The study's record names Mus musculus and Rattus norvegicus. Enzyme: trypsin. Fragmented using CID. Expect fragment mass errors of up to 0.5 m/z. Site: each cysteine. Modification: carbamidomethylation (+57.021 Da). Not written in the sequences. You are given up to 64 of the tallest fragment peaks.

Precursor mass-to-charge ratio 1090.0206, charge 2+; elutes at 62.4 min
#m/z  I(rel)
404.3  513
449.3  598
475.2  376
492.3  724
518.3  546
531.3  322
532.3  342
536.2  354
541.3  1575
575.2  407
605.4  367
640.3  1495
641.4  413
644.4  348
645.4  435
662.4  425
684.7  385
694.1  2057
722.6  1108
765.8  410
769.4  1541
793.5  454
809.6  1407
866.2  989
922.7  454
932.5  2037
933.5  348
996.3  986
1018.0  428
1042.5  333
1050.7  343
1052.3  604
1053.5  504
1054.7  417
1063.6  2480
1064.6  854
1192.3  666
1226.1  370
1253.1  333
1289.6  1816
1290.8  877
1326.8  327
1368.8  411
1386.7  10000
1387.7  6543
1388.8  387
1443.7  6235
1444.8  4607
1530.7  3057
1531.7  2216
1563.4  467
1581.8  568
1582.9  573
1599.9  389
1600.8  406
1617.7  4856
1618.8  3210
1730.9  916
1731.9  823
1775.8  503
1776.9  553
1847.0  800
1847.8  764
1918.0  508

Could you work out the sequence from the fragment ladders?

For the precursor at m/z 1090.0206 in charge state 2+, the neutral mass is 2178.027 Da.

y series, read from the C-terminus, beginning at water plus a proton (19.018):
y ion 404.3: +385.3 = a stretch that the mass alone does not identify
y ion 541.3: +137.0 = H
y ion 640.3: +99.0 = V
y ion 769.4: +129.1 = E
y ion 932.5: +163.1 = Y
y ion 1063.6: +131.1 = M
y ion 1289.6: +226.0 = a gap, perhaps E + P, or L/I + L/I
y ion 1386.7: +97.1 = P
y ion 1443.7: +57.0 = G
y ion 1530.7: +87.0 = S
y ion 1617.7: +87.0 = S
y ion 1730.9: +113.2 = L/I
From the last y ion up to MH+: 448.1 = a stretch that the mass alone does not identify

Reading the b ions from the N-terminus, with a proton (1.007) as the start:
b ion 449.3: +448.3 = a stretch that the mass alone does not identify
b ion 793.5: +344.2 = a stretch that the mass alone does not identify
b ion 1775.8: +982.3 = a stretch that the mass alone does not identify
b ion 1847.0: +71.2 = A
b ion 1918.0: +71.0 = A
From: last b ion; to: whole peptide (MH+ - H2O); difference: 243.0 = a gap, perhaps D + K/Q, or E + N, or G + W, or R + S

So far the sequence reads <448.3>LSSGP<226.0>MYEVHAA<243.0>, with masses in place of the unread parts. Read L as L or I.

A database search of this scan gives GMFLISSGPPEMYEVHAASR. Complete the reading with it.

- GMFL: calculated 448.214, observed 448.3
- PE: calculated 226.095, observed 226.0
- SR: calculated 243.133, observed 243.0
The whole peptide comes to 2178.024 Da, against 2178.027 measured.

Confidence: 99%
Ions assigned:
404.3: y4
449.3: b4
541.3: y5
640.3: y6
641.4: y6 isotope
645.4: y11^2
694.1: y12^2
722.6: y13^2
765.8: y14^2
769.4: y7
793.5: b8
809.6: y15^2
866.2: y16^2
922.7: y17^2
932.5: y8
933.5: y8 isotope
996.3: y18^2
1063.6: y9
1064.6: y9 isotope
1289.6: y11
1290.8: y11 isotope
1368.8: y12-18
1386.7: y12
1387.7: y12 isotope
1443.7: y13
1444.8: y13 isotope
1530.7: y14
1531.7: y14 isotope
1599.9: y15-18
1617.7: y15
1618.8: y15 isotope
1730.9: y16
1731.9: y16 isotope
1775.8: b16
1776.9: b16 isotope
1847.0: b17
1847.8: b17 isotope
1918.0: b18